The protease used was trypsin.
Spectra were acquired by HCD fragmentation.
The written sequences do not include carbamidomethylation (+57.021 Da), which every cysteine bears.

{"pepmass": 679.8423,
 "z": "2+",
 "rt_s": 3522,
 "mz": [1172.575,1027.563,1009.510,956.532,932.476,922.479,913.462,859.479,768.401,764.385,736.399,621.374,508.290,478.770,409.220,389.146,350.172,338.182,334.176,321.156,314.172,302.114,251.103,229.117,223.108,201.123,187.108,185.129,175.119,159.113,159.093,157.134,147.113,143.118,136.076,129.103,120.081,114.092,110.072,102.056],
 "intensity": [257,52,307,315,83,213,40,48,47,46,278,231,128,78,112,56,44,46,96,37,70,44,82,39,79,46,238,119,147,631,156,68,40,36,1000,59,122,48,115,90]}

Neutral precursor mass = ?
1357.670 Da [(m/z − 1.00728) × 2].

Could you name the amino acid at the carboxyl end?
R = arginine.

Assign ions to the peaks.
175.119: y1 +R; 338.182: y2 +Y; 409.220: y3 +A; 508.290: y4 +V; 621.374: y5 +I; 736.399: y6 +D; 922.479: y7 +W; 1009.510: y8 +S; 1172.575: y9 +Y; 187.108: b2 +SV; 350.172: b3 +Y; 321.156: y2-NH3; 159.113: a2; 201.123: internal-DI-CO; 223.108: internal-YS-CO; 229.117: internal-DI; 251.103: internal-YS; 302.114: internal-WD; 334.176: internal-VAY; 389.146: internal-SWD; 136.076: immonium Y; 159.093: immonium W

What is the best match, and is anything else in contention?
SVYSWDIVAYR - 0.99

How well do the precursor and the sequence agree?
theoretical_mz=679.8406; error=+2.5 ppm.

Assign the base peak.
The signal at m/z 136.076 is annotated immonium Y: the immonium ion of tyrosine.

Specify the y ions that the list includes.
y1, y2, y3, y4, y5, y6, y7, y8 and y9.